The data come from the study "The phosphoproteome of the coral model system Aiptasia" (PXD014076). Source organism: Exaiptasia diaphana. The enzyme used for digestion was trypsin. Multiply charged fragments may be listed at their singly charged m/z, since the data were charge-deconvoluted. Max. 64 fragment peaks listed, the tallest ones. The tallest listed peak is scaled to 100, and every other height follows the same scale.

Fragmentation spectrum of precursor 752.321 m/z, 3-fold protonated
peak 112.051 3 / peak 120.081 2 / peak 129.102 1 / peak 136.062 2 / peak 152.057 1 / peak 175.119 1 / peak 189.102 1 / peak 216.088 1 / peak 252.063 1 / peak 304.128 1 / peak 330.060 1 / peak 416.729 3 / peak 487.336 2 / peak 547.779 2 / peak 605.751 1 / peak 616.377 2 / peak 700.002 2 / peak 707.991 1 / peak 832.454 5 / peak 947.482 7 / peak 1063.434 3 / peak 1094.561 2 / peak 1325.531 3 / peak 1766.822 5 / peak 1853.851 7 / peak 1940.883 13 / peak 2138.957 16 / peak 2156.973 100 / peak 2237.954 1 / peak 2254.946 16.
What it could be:
#1 S(ph)FSSGDKENEFDSEEALKR | 0.75
#2 SFS(ph)SGDKENEFDSEEALKR | 0.20
Positional isomers that this scan does not fully resolve.
Neutral mass: 2253.941 Da
Peak annotations for the leading candidate:
peak 112.051 3 ? / peak 120.081 2 imm(F) / peak 129.102 1 ? / peak 136.062 2 ? / peak 152.057 1 ? / peak 175.119 1 y1 / peak 189.102 1 ? / peak 216.088 1 ? / peak 252.063 1 ? / peak 304.128 1 b3-H3PO4 / peak 330.060 1 ? / peak 416.729 3 y7(2+) / peak 487.336 2 y4 / peak 547.779 2 y9(2+) / peak 605.751 1 b11-H3PO4(2+) / peak 616.377 2 y5 / peak 700.002 2 ? / peak 707.991 1 ? / peak 832.454 5 y7 / peak 947.482 7 y8 / peak 1063.434 3 b10-H3PO4 / peak 1094.561 2 ? / peak 1325.531 3 b12-H3PO4 / peak 1766.822 5 y15 / peak 1853.851 7 y16 / peak 1940.883 13 y17 / peak 2138.957 16 ? / peak 2156.973 100 ? / peak 2237.954 1 ? / peak 2254.946 16 parent.